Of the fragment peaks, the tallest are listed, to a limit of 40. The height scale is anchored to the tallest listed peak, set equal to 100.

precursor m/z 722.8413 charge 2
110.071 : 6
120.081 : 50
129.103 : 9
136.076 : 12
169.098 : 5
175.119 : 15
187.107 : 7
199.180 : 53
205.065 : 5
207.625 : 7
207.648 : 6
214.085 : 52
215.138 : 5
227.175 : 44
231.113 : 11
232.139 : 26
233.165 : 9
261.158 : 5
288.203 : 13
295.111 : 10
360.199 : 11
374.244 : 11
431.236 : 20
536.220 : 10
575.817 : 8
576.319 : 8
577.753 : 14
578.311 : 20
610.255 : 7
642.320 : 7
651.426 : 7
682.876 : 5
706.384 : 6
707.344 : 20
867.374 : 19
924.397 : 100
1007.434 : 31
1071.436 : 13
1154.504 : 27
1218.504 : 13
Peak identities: 924.397 (y8), 199.180 (a2), 120.081 (F immonium), 227.175 (b2), 1007.434 (y9-CH4SO), 1154.504 (y10-CH4SO), 232.139 (y2), 431.236 (y4), 707.344 (y6), 867.374 (b7), 175.119 (y1), 1218.504 (y10), 1071.436 (y9), 360.199 (y3), 374.244 (b3), 536.220 (y9 2+), 295.111 (internal FM[Oxidation]), 233.165 (internal LF-CO), 205.065 (internal M[Oxidation]G), 261.158 (internal LF)
ID: LLFM[Oxidation]GC[Carbamidomethyl]EFAQGR (0.99)
Modified residues: oxidation on M4 and carbamidomethylation on C6 | Chemical formula: C63H97N17O18S2 | Monoisotopic mass: 1443.6639 Da | Share of listed intensity explained: 69% | Bonds covered: 9 of 11 | Precursor neutral mass: 1443.668 Da | Residues whose order the peaks leave open: G5-C6

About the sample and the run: Peptides were produced with trypsin as the protease. The peptide ions were fragmented by HCD; the mass spectrometer was Q Exactive.